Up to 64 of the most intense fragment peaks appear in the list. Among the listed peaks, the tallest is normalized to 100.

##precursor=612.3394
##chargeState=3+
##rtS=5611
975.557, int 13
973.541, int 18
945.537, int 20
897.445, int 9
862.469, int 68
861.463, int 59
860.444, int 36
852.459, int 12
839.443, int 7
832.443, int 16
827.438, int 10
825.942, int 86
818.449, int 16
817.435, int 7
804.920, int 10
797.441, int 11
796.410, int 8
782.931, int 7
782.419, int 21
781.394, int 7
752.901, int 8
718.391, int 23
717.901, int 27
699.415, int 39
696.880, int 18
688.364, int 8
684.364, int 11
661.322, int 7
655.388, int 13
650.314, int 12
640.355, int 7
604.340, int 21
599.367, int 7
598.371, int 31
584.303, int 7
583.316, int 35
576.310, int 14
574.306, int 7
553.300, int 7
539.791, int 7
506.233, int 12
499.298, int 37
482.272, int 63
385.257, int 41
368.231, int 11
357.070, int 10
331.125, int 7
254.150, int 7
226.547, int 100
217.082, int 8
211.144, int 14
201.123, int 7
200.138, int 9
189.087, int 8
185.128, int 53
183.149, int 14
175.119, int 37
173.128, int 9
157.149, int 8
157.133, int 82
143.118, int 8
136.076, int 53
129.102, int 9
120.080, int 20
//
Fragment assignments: {"y14 2+": 825.94, "a2": 157.13, "y7": 862.47, "y4-NH3": 482.27, "y15 2+": 861.46, "b2": 185.13, "imm Y": 136.08, "y3": 385.26, "y6": 699.42, "y1": 175.12, "y4": 499.30, "b8": 860.44, "y5": 598.37, "y13 2+": 782.42, "a9": 945.54, "b9": 973.54, "LP-CO internal": 183.15, "LP internal": 211.14, "y8": 975.56, "y15-H2O 2+": 852.46, "b6": 650.31, "y3-NH3": 368.23, "TV-CO internal": 173.13, "y14-NH3 2+": 817.44, "b3-H2O": 254.15, "TV internal": 201.12}
Candidate: LASENLPLIYTVNPLR and a sodium ion in place of a proton (+21.982 Da), position not fixed by the fragments
Confidence in the match: 90%
Also possible: none close
Protein's organism: Fervidobacterium changbaicum; Precursor neutral mass: 1833.996 Da

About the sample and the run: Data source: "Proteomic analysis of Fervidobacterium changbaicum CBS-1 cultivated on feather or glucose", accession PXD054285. organism=Fervidobacterium changbaicum. The sample: strain: CBS-1; genome: CP026721. Cleaved with trypsin. The peptides were measured on Orbitrap Exploris 480.